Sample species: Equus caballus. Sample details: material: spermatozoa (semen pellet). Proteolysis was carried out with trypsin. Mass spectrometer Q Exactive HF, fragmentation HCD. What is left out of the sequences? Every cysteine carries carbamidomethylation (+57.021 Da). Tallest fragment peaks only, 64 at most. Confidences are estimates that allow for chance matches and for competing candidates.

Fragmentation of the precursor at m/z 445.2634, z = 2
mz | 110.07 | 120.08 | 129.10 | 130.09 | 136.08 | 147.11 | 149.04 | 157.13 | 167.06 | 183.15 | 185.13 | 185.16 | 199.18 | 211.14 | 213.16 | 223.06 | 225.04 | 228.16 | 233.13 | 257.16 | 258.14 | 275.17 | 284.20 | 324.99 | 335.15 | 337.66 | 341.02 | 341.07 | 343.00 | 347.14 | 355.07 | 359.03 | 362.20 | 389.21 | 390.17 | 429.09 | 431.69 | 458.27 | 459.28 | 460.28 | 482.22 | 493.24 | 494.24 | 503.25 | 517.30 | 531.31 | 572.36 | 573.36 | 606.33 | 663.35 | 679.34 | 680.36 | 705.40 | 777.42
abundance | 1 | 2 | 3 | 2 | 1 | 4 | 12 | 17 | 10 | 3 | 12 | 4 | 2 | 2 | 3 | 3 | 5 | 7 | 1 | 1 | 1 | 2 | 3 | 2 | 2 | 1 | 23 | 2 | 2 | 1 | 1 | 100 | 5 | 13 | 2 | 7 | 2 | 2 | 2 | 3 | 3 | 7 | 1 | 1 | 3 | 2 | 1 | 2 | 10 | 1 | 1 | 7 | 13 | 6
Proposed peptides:
1. ALVLMSQK (0.99)
Modified residues: none
Intensity explained: 25%
Cleavages seen: 6 of 7
Protein: Sortilin-related receptor (SORL1, A0A3Q2H916)
Position in protein: 877-884
Neutral mass: 888.512 Da
Residues whose order the peaks leave open: A1-L2
Annotated peaks:
157.13,a2
705.40,y6
185.13,b2
606.33,y5
493.24,y4
362.20,y3
147.11,y1
129.10,y1-H2O
284.20,b3
130.09,y1-NH3
275.17,y2
257.16,y2-H2O
258.14,y2-NH3
347.14,internal MSQ
Probable co-eluting peptide: LPYELQK (2+, m/z 445.75): b2 211.14, b4 503.25, y4 517.30, y5 680.36, y6 777.42